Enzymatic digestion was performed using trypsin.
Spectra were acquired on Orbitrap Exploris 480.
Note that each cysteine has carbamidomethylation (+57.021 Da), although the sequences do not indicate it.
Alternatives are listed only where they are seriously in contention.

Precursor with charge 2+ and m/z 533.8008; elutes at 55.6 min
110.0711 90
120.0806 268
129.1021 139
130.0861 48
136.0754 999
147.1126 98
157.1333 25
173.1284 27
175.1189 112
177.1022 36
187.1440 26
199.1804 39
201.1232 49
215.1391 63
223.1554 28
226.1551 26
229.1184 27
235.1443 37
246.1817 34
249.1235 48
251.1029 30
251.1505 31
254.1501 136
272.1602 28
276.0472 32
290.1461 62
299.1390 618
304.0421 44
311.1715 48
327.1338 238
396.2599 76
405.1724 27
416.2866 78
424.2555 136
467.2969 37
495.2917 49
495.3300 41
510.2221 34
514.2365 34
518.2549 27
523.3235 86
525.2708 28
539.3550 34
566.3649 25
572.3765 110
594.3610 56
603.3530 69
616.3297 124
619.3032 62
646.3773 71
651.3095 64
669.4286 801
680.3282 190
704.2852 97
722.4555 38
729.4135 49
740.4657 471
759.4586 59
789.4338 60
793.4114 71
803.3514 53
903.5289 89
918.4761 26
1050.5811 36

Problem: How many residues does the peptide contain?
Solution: Length: 10 residues.

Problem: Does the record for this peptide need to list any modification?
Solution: No.

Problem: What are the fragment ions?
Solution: y1 (147.1126), y2 (246.1817), y4 (416.2866), y6 (572.3765), y7 (669.4286), y8 (740.4657), y9 (903.5289), b2 (327.1338), b6 (651.3095), y1-H2O (129.1021), y1-NH3 (130.0861), a2 (299.1390), internal PGV (254.1501), internal PGVG (311.1715), internal PGVGL (424.2555), internal PGVGLV (523.3235), Imm-Y (136.0754)

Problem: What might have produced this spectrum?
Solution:
1. YYAPGVGLVK: very strong

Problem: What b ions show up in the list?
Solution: b2 and b6.

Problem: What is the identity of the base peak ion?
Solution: The ion Imm-Y gives the peak at m/z 136.0754; it corresponds to the immonium ion of tyrosine.